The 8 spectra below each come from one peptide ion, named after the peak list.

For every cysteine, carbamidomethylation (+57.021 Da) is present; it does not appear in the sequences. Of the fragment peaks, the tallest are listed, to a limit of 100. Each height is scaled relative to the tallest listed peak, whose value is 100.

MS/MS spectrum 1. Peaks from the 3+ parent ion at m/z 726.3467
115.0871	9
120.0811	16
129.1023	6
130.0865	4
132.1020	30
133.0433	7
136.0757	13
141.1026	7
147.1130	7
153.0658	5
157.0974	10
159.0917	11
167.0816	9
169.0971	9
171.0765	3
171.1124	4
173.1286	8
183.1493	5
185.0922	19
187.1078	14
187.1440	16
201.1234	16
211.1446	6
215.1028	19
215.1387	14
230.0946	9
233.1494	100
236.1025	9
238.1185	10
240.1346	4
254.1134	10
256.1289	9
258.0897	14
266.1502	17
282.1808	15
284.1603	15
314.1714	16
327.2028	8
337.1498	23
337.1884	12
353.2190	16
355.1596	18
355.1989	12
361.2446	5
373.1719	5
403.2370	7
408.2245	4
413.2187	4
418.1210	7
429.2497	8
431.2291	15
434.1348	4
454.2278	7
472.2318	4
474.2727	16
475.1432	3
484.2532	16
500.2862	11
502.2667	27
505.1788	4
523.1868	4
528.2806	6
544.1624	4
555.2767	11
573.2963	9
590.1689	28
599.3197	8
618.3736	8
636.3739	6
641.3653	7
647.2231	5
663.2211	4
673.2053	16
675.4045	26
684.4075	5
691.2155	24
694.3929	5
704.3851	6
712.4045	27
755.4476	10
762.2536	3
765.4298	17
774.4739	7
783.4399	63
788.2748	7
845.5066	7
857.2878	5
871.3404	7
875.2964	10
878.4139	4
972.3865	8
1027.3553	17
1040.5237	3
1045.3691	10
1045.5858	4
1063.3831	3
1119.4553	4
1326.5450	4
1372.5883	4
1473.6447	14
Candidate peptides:
1. APSVFPLAPCCGDTPSSTVTL (confident)
Mass error: +0.1 ppm
Backbone bonds with an ion: 11 of 20
Interpreted peaks: y2 (233.1494), b8 (783.4399), y1 (132.1020), PCCGD internal (590.1689), b5 (502.2667), b7 (712.4045), PCCGDT internal (691.2155), PSV-H2O internal (266.1502), b8-H2O (765.4298), imm F (120.0811), a5 (474.2727), b5-H2O (484.2532), PLA internal (282.1808), PSV internal (284.1603), PSVF internal (431.2291), y2-H2O (215.1387), b14 (1473.6447), b4 (355.1989), b4-H2O (337.1884), a8 (755.4476), b3-H2O (238.1185), b3 (256.1289), b2 (169.0971), a4 (327.2028), FPLA internal (429.2497), b6 (599.3197), imm C(cam) (133.0433), PCC internal (418.1210), a2 (141.1026), PSVFPL internal (641.3653), PSVFP internal (528.2806), y7 (704.3851), TPSS internal (373.1719), b7-H2O (694.3929), a7 (684.4075), CGDT internal (434.1348), PCCG internal (475.1432), b10 (1040.5237)

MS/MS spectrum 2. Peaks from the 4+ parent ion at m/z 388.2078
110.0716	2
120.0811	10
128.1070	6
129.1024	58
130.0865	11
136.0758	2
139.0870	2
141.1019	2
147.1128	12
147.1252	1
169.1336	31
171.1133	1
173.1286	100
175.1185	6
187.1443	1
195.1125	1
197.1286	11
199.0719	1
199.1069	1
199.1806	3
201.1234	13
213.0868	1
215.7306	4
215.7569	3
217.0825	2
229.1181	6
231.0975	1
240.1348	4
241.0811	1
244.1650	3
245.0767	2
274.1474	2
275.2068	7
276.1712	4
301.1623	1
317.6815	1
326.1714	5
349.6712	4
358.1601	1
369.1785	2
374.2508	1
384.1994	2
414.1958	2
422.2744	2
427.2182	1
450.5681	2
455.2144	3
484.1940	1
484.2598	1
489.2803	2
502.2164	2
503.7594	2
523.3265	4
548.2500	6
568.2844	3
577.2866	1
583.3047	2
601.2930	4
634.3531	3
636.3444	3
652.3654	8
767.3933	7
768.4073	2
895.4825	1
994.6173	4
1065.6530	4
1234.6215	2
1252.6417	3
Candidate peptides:
1. SLPVEEKN(+0.98)ETFKK (confident)
Mass error: -0.9 ppm
Backbone bonds with an ion: 10 of 12
Interpreted peaks: a2 (173.1286), y1-H2O (129.1024), PV-CO internal (169.1336), b2 (201.1234), y1 (147.1128), y1-NH3 (130.0865), PV internal (197.1286), imm F (120.0811), y5 (652.3654), y6 (767.3933), y2 (275.2068), VE internal (229.1181), PVE internal (326.1714), y4 (523.3265), FK internal (276.1712), PVEE internal (455.2144), y10 (1252.6417), y9-H2O++ (568.2844), y5-H2O (634.3531), PVEEK internal (583.3047), y10-H2O (1234.6215), y11+++ (450.5681), EEKN(+0.98) internal (502.2164), N(+0.98)E-CO internal (217.0825), y3 (422.2744), N(+0.98)E internal (245.0767), y6++ (384.1994), y8-H2O++ (503.7594), ET-H2O internal (213.0868), y9++ (577.2866), y7 (895.4825), ET internal (231.0975), y5-H2O++ (317.6815), VEE internal (358.1601)

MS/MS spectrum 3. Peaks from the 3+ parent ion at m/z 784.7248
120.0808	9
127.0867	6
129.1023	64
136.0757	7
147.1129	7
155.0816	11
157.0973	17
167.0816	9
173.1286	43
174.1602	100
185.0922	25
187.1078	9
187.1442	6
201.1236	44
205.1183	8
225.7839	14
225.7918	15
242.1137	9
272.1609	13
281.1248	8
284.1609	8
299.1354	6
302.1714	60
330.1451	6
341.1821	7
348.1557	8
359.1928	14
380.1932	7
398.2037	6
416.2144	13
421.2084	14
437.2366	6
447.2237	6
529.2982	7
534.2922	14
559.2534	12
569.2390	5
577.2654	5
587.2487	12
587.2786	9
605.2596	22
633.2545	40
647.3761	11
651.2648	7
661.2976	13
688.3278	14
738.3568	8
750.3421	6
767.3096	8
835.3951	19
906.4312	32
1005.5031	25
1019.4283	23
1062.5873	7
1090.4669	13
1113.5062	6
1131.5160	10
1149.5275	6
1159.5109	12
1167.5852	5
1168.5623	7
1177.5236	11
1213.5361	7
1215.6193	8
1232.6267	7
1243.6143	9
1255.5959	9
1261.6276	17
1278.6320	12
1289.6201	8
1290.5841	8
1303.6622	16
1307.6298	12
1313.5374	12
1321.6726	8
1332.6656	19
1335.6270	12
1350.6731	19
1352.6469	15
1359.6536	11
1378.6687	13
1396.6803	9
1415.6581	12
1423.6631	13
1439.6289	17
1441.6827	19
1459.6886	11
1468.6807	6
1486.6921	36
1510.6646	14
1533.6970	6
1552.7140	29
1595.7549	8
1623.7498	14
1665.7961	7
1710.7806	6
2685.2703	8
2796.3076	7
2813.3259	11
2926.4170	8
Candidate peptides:
1. TVAPSTCSKPTCPPPELLGGPSV (probable)
Mass error: +1.0 ppm
Backbone bonds with an ion: 9 of 22
Interpreted peaks: y3 (302.1714), b2 (201.1236), a2 (173.1286), y4 (359.1928), b3 (272.1609), y5 (416.2144), y2-H2O (187.1078), y3-H2O (284.1609), y2 (205.1183), b12 (1290.5841), y6 (529.2982), y11 (1062.5873), y4-H2O (341.1821), y5-H2O (398.2037), b16 (1710.7806)

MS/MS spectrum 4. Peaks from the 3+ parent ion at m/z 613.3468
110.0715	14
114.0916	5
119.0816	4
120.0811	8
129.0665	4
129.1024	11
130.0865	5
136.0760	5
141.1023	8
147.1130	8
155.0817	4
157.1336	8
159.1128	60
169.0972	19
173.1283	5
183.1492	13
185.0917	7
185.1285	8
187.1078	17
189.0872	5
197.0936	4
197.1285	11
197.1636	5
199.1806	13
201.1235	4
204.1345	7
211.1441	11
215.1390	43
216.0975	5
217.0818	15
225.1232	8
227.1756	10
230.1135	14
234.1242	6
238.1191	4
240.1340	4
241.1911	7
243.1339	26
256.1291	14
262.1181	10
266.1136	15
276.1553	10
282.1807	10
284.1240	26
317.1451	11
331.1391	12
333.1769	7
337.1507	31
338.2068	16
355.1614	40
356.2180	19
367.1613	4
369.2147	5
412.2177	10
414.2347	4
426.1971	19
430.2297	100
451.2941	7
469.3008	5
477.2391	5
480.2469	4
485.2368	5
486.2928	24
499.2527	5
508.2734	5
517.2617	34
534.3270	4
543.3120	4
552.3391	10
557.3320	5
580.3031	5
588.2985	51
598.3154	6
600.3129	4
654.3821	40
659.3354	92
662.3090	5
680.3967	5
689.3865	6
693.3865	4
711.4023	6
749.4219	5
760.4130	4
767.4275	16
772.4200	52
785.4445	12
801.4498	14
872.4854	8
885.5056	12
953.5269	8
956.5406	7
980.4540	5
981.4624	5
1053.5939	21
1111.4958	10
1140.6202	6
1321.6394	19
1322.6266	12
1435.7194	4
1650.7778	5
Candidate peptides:
1. EILLTQSPAIIAASPGEK (confident)
Mass error: -0.6 ppm
Backbone bonds with an ion: 15 of 17
Interpreted peaks: y4 (430.2297), y7 (659.3354), y8 (772.4200), y6 (588.2985), a2 (215.1390), y5 (517.2617), b2 (243.1339), PGE internal (284.1240), y11 (1053.5939), b3 (356.2180), PA internal (169.0972), b7-H2O (767.4275), b3-H2O (338.2068), PGE-H2O internal (266.1136), SPA internal (256.1291), TQ internal (230.1135), IL-CO internal (199.1806), y9 (885.5056), b7 (785.4445), TQS internal (317.1451), y1-H2O (129.1024), IL internal (227.1756), y2 (276.1553), b5-H2O (552.3391), y4-H2O (412.2177), PAI internal (282.1807), AI internal (185.1285), b2-H2O (225.1232), y1 (147.1130), b9 (953.5269), AI-CO internal (157.1336), PA-CO internal (141.1023), SP internal (185.0917), b4-H2O (451.2941), y3 (333.1769), y10 (956.5406), y12 (1140.6202), y5-H2O (499.2527), SPAI internal (369.2147), b4 (469.3008), QS internal (216.0975), y1-NH3 (130.0865), b6-H2O (680.3967), SPA-H2O internal (238.1191), PG internal (155.0817)

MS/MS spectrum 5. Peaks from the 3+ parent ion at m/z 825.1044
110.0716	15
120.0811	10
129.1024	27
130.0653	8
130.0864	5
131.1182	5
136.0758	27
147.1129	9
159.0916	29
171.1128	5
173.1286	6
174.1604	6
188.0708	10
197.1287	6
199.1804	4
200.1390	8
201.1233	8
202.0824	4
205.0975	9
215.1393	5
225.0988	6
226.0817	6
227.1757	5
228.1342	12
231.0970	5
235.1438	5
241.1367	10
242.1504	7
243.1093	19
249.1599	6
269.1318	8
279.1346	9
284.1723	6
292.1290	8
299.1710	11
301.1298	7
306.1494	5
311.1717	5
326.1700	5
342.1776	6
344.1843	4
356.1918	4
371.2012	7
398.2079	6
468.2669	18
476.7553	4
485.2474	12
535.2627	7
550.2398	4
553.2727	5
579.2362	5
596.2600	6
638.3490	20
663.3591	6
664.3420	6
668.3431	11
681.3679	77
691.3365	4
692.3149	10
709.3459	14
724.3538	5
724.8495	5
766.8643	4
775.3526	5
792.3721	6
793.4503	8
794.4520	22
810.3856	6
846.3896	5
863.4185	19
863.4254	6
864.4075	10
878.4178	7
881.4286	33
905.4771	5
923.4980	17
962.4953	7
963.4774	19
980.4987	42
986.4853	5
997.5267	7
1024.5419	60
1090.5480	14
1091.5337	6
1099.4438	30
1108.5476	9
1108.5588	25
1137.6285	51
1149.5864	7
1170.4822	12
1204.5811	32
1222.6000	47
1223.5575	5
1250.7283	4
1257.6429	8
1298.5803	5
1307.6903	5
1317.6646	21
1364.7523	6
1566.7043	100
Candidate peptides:
1. QCGHLITAVQNIITELPVNSHK via the M+1 peak (confident)
Backbone bonds with an ion: 16 of 21
Interpreted peaks: y6 (681.3679), y9 (1024.5419), y10 (1137.6285), b11 (1222.6000), b9 (980.4987), b8 (881.4286), b11-H2O (1204.5811), y1-H2O (129.1024), b10 (1108.5588), y7 (794.4520), b12-H2O (1317.6646), QN internal (243.1093), b8-H2O (863.4185), b9-NH3 (963.4774), y8 (923.4980), imm H (110.0716), b10-H2O (1090.5480), b6 (709.3459), y4 (485.2474), VQ internal (228.1342), AVQ internal (299.1710), b12++ (668.3431), b8-NH3 (864.4075), b6-NH3 (692.3149), y1 (147.1129), VQ-CO internal (200.1390), PVNSH internal (535.2627), b9-H2O (962.4953), y3 (371.2012), VQN internal (342.1776), y6-NH3 (664.3420), b7 (810.3856), y12 (1364.7523), b5 (596.2600), SH internal (225.0988), y6-H2O (663.3591), b10-NH3 (1091.5337), PV internal (197.1287), y2 (284.1723), b5-NH3 (579.2362), y1-NH3 (130.0864), IT internal (215.1393), TE internal (231.0970), AV internal (171.1128), LI internal (227.1757), y8-H2O (905.4771), ITE-H2O internal (326.1700), PVN internal (311.1717), ITE internal (344.1843), LI-CO internal (199.1804), b6-H2O (691.3365), QNI internal (356.1918), NS internal (202.0824)

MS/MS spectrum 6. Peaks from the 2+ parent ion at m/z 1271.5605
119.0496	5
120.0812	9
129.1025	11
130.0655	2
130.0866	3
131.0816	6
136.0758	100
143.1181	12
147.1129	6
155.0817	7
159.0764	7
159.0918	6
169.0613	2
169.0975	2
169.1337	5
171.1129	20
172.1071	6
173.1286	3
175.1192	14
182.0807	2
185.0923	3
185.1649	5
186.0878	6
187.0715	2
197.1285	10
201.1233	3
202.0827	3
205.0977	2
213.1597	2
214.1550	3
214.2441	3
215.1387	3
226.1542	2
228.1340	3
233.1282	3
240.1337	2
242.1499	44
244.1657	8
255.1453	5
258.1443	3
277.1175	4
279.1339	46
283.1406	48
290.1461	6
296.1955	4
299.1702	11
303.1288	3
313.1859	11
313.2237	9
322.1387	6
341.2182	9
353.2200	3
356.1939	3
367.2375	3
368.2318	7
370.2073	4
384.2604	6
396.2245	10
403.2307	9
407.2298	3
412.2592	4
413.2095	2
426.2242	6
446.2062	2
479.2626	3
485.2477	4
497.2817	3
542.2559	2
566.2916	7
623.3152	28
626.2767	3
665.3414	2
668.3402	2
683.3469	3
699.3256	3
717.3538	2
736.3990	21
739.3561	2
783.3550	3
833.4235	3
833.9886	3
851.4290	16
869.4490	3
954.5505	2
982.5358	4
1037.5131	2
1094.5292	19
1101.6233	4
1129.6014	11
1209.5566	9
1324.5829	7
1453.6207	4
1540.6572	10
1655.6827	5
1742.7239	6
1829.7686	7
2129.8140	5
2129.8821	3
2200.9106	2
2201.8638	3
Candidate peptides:
1. GLAVAGGGESSDSEDDGWDIGYLDR via the M+1 peak (confident)
Backbone bonds with an ion: 19 of 24
Interpreted peaks: imm Y (136.0758), b3 (242.1499), y5 (623.3152), y6 (736.3990), b2 (171.1129), y9 (1094.5292), y7 (851.4290), y1 (175.1192), a2 (143.1181), AVAG internal (299.1702), y13 (1540.6572), b4 (341.2182), a4 (313.2237), y10 (1209.5566), y3 (403.2307), y11 (1324.5829), GE-CO internal (159.0764), y4 (566.2916), y2 (290.1461), imm W (159.0918), AGG internal (186.0878), y15 (1742.7239), a5 (384.2604), y14 (1655.6827), b5 (412.2592), y12 (1453.6207), VAG internal (228.1340), a3 (214.1550), y7-H2O (833.4235), y21 (2200.9106), GE internal (187.0715), y8 (1037.5131), GE-H2O internal (169.0613)

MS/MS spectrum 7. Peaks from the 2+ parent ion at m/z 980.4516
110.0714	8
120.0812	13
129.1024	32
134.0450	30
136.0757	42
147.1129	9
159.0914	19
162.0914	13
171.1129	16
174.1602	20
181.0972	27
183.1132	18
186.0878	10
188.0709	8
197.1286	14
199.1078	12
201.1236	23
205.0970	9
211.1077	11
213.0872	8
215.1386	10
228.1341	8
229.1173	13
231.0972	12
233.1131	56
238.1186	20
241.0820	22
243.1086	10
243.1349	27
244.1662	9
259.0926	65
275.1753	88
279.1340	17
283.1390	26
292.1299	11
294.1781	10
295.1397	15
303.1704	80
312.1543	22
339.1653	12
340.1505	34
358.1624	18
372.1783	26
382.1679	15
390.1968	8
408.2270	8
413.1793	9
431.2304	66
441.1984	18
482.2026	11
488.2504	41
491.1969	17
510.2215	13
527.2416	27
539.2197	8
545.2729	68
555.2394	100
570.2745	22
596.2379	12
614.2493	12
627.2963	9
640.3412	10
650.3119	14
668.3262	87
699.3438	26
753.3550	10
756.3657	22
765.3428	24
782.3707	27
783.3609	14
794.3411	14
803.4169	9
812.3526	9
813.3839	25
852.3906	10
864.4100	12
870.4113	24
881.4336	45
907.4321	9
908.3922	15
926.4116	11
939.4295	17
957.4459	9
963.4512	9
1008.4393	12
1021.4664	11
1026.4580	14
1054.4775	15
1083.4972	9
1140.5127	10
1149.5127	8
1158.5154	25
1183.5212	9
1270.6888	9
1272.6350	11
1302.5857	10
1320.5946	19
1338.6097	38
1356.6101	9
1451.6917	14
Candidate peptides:
1. (+26.02)-LYQGGPGGGGSSGGPTIEEVD (probable)
Mass error: +1.5 ppm
Backbone bonds with an ion: 14 of 20
Interpreted peaks: a2 (275.1753), b2 (303.1704), b5 (545.2729), b3 (431.2304), y2 (233.1131), imm Y (136.0757), b4 (488.2504), b16-H2O (1338.6097), EEV-H2O internal (340.1505), y1 (134.0450), b7 (699.3438), IEE internal (372.1783), b14 (1158.5154), b9 (813.3839), b10 (870.4113), b8 (756.3657), PTIEE internal (570.2745), EEV internal (358.1624), b11-H2O (939.4295), y4 (491.1969), b12-H2O (1026.4580), b17-H2O (1451.6917), QGG internal (243.1086), b14-H2O (1140.5127), b10-H2O (852.3906), b13-H2O (1083.4972), b16 (1356.6101), b11 (957.4459), PGGGGS internal (413.1793)

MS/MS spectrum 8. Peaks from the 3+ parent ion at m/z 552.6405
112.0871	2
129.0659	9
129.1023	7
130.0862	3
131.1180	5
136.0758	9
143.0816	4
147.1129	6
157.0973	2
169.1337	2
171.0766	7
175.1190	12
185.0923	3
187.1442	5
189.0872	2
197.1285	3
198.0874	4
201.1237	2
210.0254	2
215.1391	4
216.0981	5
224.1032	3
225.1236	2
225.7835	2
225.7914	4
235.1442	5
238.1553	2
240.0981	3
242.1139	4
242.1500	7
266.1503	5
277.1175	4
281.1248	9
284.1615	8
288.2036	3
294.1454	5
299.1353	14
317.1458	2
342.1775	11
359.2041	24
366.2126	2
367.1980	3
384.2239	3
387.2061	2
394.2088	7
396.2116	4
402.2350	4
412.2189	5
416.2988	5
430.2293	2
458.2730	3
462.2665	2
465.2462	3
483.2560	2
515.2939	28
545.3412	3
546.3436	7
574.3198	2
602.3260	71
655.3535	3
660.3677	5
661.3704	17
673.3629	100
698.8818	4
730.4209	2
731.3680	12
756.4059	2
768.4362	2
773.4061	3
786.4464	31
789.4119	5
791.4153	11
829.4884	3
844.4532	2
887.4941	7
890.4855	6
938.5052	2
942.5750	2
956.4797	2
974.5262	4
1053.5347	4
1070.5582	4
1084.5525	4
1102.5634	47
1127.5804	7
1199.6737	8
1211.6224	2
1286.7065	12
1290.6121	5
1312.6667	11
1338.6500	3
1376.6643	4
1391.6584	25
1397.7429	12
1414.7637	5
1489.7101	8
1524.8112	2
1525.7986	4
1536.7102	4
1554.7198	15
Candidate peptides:
1. LQQSGAELVRPGSSVK (probable)
Mass error: -0.3 ppm
Backbone bonds with an ion: 8 of 15
Interpreted peaks: y14-NH3 (1397.7429), y13 (1286.7065), y12 (1199.6737), y1-H2O (129.1023), b2 (242.1500), y1 (147.1129), y14 (1414.7637), y14-H2O++ (698.8818), y15-NH3 (1525.7986), y4-H2O (402.2350), y8 (829.4884), y1-NH3 (130.0862), b2-NH3 (225.1236), y15-H2O (1524.8112), y6 (574.3198), y7 (730.4209), y9 (942.5750), imm R-NH3 (112.0871)

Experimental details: Derived from Mus musculus. The study asks how the mitochondrial scaffold protein ASZ1 organises pachytene piRNA biogenesis. ASZ1 was immunoprecipitated from adult wild-type mouse testes, with rabbit IgG as the control, and co-purifying proteins were identified by mass spectrometry. The peptides result from digestion with trypsin. The instrument was Q Exactive. Fragment m/z values are singly charged equivalents where a charge could be assigned, and as recorded otherwise.